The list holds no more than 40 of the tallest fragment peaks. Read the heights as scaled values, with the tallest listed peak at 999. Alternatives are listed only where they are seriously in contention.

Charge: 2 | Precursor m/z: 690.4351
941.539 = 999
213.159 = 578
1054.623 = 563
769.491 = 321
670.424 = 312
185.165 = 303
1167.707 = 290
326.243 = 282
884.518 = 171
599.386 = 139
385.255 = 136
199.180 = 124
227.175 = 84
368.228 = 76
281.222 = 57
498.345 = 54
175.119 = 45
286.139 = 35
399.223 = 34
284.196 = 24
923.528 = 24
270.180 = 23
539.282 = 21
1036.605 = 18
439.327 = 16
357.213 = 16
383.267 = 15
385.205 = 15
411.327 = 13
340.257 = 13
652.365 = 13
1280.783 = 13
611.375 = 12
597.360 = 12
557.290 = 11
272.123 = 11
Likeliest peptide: VLLLGDVATLPLR
Probability: 99%
Modifications: none
Elemental formula: C64H114N16O17
Theoretical neutral mass: 1378.8548 Da
Share of listed intensity explained: 95%
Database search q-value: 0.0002
Matched peaks: 175.119 [y1], 185.165 [a2], 199.180 [int. LL-CO], 213.159 [b2], 227.175 [int. LL], 272.123 [int. GDV], 284.196 [int. LLG], 286.139 [int. LGD], 326.243 [b3], 340.257 [int. LLL], 368.228 [y3-NH3], 385.205 [int. LGDV], 385.255 [y3], 399.223 [int. LLGD], 439.327 [b4], 599.386 [y5], 611.375 [b6], 670.424 [y6], 769.491 [y7], 884.518 [y8], 923.528 [y9-H2O], 941.539 [y9], 1036.605 [y10-H2O], 1054.623 [y10], 1167.707 [y11], 1280.783 [y12]

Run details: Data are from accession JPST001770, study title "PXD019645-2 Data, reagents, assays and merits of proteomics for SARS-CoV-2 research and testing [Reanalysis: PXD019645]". Enzyme used for proteolysis: trypsin. Spectra were acquired on Orbitrap Fusion Lumos.